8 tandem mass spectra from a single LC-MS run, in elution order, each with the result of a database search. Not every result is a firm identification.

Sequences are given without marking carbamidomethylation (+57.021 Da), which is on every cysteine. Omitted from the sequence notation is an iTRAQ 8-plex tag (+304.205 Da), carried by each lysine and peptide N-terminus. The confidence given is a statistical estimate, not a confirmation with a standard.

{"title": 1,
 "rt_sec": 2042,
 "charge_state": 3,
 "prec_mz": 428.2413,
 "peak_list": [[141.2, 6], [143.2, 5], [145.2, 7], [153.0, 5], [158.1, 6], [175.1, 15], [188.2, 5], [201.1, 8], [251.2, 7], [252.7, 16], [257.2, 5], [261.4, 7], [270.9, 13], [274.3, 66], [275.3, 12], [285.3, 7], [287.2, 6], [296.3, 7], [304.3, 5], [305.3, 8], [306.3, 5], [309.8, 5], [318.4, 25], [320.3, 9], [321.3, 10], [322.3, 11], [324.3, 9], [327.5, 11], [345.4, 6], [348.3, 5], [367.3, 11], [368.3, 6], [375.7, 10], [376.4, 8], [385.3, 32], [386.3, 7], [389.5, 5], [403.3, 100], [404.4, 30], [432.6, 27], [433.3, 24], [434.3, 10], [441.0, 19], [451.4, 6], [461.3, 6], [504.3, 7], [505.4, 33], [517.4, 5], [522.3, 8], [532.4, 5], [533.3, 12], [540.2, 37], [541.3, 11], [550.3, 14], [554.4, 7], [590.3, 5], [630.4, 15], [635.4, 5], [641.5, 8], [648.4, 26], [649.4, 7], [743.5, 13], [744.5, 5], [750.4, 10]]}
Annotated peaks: no assignments
Ranked matches: unknown

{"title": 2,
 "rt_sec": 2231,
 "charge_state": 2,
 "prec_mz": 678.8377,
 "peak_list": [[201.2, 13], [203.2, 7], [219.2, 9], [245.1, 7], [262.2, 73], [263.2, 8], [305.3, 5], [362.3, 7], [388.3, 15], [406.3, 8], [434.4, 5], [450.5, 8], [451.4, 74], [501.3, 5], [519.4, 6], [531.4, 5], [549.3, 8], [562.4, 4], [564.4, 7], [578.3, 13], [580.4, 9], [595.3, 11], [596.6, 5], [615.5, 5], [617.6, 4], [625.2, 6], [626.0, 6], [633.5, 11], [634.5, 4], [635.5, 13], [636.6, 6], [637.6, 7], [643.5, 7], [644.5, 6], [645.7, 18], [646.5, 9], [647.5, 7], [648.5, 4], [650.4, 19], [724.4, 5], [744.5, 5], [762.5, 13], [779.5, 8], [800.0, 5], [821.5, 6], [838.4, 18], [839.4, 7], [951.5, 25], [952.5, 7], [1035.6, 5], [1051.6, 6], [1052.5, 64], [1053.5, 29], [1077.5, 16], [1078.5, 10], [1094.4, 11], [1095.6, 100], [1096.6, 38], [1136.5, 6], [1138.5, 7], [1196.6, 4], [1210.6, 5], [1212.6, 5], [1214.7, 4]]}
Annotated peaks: [(262.2, "y2"), (595.3, "y4"), (724.4, "y5"), (838.4, "y6"), (951.5, "y7"), (406.3, "b1"), (519.4, "b2"), (633.5, "b3"), (762.5, "b4"), (1095.6, "b6"), (245.1, "y2-NH3"), (578.3, "y4-NH3"), (821.5, "y6-NH3"), (501.3, "b2-H2O"), (615.5, "b3-H2O"), (744.5, "b4-H2O"), (1077.5, "b6-H2O"), (634.5, "b3 iso1"), (839.4, "y6 iso1"), (952.5, "y7 iso1"), (1096.6, "b6 iso1")]
Ranked matches: {"TLNEW[+31.9898]DSR": "90%"}
Elemental formula: C50[13C]7H89N16[15N]O21; Bonds covered: 5 of 7; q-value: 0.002; Order not fixed by the main ion series: W5-D6, S7-R8

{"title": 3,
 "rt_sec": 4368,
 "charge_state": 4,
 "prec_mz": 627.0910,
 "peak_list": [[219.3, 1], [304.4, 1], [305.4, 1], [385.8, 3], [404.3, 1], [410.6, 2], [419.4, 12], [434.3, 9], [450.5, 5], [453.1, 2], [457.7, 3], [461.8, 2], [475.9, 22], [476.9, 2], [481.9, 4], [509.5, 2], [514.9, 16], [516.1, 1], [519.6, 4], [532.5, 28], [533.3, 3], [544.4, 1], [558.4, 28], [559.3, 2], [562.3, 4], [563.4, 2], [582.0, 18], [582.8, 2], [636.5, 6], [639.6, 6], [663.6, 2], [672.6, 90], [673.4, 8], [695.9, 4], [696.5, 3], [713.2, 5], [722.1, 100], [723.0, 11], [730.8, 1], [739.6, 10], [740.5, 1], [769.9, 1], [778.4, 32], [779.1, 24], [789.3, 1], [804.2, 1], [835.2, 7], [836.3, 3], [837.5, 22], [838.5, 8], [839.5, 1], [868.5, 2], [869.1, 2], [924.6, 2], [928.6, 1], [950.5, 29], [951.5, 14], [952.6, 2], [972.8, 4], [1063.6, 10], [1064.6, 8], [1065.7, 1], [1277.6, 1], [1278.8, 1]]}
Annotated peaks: [(385.8, "y3++"), (450.5, "y4++"), (514.9, "y5++"), (558.4, "y6++"), (672.6, "y8++"), (722.1, "y9++"), (481.9, "y9+++"), (778.4, "y10++"), (519.6, "y10+++"), (835.2, "y11++"), (972.8, "y13++"), (434.3, "b1"), (562.3, "b2"), (837.5, "b4"), (419.4, "b4++"), (950.5, "b5"), (1063.6, "b6"), (532.5, "b6++"), (582.0, "b7++"), (639.6, "b8++"), (695.9, "b9++"), (739.6, "b10++"), (868.5, "b12++"), (663.6, "y8-H2O++"), (475.9, "b5++ or y9-H2O+++"), (563.4, "b2 iso1"), (838.5, "b4 iso1"), (951.5, "b5 iso1"), (1064.6, "b6 iso1")]
Ranked matches: {"EQGW[+31.9898]LLVDLSEEYKR": "90%"}
Elemental formula: C98[13C]14H177N27[15N]2O35; Bonds covered: 11 of 14; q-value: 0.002; Order not fixed by the main ion series: G3-W4, Y13-R15

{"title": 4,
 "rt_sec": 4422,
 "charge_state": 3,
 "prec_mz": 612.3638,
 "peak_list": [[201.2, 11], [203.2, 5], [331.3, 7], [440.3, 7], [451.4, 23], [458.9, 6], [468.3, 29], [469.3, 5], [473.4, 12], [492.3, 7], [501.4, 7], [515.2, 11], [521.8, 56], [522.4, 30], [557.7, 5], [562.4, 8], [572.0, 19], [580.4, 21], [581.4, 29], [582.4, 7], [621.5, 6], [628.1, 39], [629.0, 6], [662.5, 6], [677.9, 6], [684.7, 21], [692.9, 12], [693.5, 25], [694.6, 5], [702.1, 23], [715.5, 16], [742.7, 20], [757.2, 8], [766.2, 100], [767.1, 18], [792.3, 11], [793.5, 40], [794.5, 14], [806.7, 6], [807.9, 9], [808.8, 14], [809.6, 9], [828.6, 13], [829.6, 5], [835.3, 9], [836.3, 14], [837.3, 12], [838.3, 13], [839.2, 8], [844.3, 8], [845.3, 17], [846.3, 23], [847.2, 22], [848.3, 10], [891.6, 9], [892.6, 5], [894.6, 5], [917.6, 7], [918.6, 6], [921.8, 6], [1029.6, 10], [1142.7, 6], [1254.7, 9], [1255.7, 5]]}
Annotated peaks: no assignments
Ranked matches: no peptide assigned

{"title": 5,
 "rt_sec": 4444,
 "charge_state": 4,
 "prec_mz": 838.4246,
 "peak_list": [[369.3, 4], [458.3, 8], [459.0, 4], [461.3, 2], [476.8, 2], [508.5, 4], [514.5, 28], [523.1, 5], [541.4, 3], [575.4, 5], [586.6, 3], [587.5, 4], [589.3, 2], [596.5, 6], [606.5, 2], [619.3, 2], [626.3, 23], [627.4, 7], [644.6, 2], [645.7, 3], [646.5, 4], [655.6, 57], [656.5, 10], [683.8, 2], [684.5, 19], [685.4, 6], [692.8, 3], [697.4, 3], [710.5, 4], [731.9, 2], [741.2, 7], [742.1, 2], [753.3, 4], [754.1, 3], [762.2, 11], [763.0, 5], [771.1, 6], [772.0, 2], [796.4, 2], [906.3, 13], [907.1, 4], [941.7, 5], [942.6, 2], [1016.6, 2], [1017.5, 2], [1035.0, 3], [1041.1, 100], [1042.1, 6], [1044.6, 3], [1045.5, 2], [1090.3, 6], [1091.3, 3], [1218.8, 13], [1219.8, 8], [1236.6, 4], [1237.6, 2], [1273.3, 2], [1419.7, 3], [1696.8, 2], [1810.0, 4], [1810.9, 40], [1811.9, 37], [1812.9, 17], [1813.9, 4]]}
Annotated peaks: no assignments
Ranked matches: unknown

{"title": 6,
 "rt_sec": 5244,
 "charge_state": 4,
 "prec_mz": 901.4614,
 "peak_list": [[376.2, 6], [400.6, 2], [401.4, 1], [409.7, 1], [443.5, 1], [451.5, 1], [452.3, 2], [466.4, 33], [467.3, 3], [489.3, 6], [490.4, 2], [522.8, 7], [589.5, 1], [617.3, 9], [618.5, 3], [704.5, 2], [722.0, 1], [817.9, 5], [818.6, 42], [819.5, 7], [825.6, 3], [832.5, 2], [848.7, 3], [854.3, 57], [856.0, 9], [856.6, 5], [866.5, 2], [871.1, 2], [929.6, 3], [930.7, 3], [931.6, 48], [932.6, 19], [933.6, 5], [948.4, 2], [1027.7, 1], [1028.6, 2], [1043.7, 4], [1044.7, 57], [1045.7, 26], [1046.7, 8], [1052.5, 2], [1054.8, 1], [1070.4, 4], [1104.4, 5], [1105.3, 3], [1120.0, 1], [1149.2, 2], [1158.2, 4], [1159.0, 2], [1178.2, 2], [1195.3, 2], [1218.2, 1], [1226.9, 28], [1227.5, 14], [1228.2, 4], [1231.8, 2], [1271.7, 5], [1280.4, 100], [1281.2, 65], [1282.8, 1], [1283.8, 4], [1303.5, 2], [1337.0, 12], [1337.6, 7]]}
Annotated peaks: [(1158.2, "y19++"), (1231.8, "y20++"), (1280.4, "y21++"), (1337.0, "y22++"), (376.2, "b1"), (489.3, "b2"), (617.3, "b3"), (818.6, "b5"), (931.6, "b6"), (466.4, "b6++"), (1044.7, "b7"), (490.4, "b2 iso1"), (618.5, "b3 iso1"), (819.5, "b5 iso1"), (932.6, "b6 iso1"), (1045.7, "b7 iso1")]
Ranked matches: {"ALQSNILPFCDEVM[+31.9898]QLLLENLGNENVHR": "35%"}

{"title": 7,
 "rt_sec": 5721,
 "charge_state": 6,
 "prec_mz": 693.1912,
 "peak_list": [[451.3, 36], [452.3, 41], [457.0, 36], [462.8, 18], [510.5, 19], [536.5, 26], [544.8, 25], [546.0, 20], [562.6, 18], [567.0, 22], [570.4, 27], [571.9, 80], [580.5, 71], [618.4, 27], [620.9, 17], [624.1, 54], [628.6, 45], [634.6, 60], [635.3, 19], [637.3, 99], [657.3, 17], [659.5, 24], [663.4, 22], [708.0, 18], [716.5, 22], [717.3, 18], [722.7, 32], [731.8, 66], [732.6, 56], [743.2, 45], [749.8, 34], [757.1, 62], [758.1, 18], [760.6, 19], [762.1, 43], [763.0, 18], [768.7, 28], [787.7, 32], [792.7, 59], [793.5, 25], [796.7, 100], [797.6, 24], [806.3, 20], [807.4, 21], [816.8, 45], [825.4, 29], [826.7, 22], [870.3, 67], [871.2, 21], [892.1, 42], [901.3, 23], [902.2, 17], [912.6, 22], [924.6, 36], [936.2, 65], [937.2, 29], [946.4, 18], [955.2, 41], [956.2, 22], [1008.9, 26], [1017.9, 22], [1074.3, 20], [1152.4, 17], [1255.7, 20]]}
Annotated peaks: [(451.3, "y1"), (510.5, "y6++"), (567.0, "y7++"), (624.1, "y8++"), (796.7, "y11++"), (955.2, "y14++"), (708.0, "y16+++"), (762.1, "y17+++"), (452.3, "b1"), (580.5, "b2"), (825.4, "b5"), (924.6, "b6"), (1255.7, "b9"), (1017.9, "b16++"), (1074.3, "b17++"), (1152.4, "b19++")]
Ranked matches: {"FQSSAVM[+15.9949]ALQEASEAYLVGLFEDTNLCAIH[+15.9949]AK": "55%"}

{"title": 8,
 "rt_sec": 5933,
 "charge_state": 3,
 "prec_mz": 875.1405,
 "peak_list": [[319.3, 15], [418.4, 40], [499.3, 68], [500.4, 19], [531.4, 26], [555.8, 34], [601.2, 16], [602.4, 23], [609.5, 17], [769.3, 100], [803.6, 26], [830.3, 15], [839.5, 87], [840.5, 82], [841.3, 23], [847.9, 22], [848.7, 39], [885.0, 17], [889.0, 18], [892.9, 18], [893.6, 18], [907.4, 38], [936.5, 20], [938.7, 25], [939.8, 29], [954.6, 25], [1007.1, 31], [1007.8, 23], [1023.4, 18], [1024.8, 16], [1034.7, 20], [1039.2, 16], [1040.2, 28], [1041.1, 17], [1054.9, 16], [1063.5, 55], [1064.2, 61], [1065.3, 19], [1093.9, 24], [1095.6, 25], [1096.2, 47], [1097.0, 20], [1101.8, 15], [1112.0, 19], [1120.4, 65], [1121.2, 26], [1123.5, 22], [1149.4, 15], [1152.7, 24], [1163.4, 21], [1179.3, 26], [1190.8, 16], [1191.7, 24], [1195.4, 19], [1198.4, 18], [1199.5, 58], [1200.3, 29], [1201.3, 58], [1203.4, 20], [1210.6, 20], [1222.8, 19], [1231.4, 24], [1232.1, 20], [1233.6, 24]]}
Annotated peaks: [(499.3, "y4"), (839.5, "y7"), (954.6, "y8"), (555.8, "y9++"), (418.4, "b1"), (531.4, "b2"), (602.4, "b3"), (892.9, "b12++"), (1063.5, "b15++"), (936.5, "y8-H2O"), (500.4, "y4 iso1")]
Ranked matches: {"ILAEFEM[+31.9898]TLERDVLQPLNR": "85%"}
Elemental formula: C108[13C]7H191N30[15N]O36S; Bonds covered: 7 of 18; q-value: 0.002; Order not fixed by the main ion series: E4-E10, V13-Q15, P16-R19

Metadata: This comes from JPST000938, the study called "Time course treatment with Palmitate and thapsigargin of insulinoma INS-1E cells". Organism: Rattus rattus. Sample conditions: material: INS-1E insulinoma cells; strain: INS-1E. The protease used was trypsin. Fragmentation: CID; instrument: LTQ Orbitrap Velos. Fragment m/z values are accurate only to about 0.5.